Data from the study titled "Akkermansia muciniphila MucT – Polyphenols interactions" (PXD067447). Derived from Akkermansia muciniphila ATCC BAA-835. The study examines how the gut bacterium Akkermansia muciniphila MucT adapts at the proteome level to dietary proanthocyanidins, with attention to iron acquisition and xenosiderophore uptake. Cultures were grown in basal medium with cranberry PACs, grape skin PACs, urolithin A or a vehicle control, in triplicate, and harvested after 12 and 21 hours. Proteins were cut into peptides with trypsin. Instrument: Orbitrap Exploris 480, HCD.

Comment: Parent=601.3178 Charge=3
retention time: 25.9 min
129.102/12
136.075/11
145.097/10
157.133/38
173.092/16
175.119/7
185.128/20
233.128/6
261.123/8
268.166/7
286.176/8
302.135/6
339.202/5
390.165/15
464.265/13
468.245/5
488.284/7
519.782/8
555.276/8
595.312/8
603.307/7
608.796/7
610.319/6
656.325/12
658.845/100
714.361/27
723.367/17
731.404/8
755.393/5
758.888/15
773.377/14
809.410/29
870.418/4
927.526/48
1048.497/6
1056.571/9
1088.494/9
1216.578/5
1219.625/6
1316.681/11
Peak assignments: 136.075: immonium Y, 145.097: internal TA-CO, 157.133: a2, 173.092: internal TA, 175.119: y1, 185.128: b2, 233.128: internal PY-CO, 261.123: internal PY, 268.166: b3-H2O, 286.176: b3, 302.135: internal TAE, 339.202: b4-H2O, 390.165: internal EPY, 464.265: y8^2, 468.245: b5-H2O, 488.284: y4, 519.782: y9-H2O^2, 595.312: prec-H2O^3, 603.307: y5, 610.319: y10^2, 658.845: y11^2, 723.367: y12^2, 731.404: y6, 758.888: y13^2, 809.410: y14^2, 927.526: y8, 1056.571: y9, 1219.625: y10, 1316.681: y11
Candidate: ALTAEPYEPVKDLAER
Estimated probability: 99%
Other possibilities: none close
Theoretical neutral mass: 1800.9258 Da
Mass error: +3.2 ppm
Bonds covered: 11 of 15
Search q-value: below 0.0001
Organism: Akkermansia muciniphila
Further peaks fit a co-eluting peptide: SGIDTIKSMDVTGYSTK, 3+, precursor 601.63. Ions: 555.276: y5, 656.325: y6, 755.393: y7, 870.418: y8, 1048.497: b10, 1088.494: y10